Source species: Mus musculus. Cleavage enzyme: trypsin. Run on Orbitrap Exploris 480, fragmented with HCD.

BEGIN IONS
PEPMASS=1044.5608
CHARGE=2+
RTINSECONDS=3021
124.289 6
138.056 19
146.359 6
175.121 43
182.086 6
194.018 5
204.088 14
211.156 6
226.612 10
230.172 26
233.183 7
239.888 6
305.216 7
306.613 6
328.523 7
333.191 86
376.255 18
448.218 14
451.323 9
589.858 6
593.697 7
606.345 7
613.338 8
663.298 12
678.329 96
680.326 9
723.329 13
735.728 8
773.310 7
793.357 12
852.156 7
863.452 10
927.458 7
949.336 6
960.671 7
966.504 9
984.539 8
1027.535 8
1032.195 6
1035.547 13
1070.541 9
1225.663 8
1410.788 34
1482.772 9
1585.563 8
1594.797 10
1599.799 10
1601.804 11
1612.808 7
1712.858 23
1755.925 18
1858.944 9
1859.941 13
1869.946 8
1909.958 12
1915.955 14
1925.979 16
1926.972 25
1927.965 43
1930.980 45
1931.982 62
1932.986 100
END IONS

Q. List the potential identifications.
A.
1) [TMTpro]-ATEQEK[TMTpro]DVMDSAR (0.99)

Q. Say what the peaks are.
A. [(175.12, "y1+"), (333.19, "y3+"), (448.22, "y4+"), (678.33, "y6+"), (793.36, "y7+"), (1225.66, "y8+"), (613.34, "y8++"), (1482.77, "y10+"), (1712.86, "y12+"), (376.26, "b1+"), (606.35, "b3+"), (863.45, "b5+"), (1410.79, "b7+"), (1755.93, "b10+"), (1594.80, "y11-NH3+"), (1035.55, "parent-H2O++"), (305.22, "cleaved tag")]

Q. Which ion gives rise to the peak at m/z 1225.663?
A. The peak at m/z 1225.663 comes from y8+, that is, the last 8 residues (KDVMDSAR), charge 1+.

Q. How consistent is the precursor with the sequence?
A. Calculated m/z 1044.5480 implies an error of +12.3 ppm.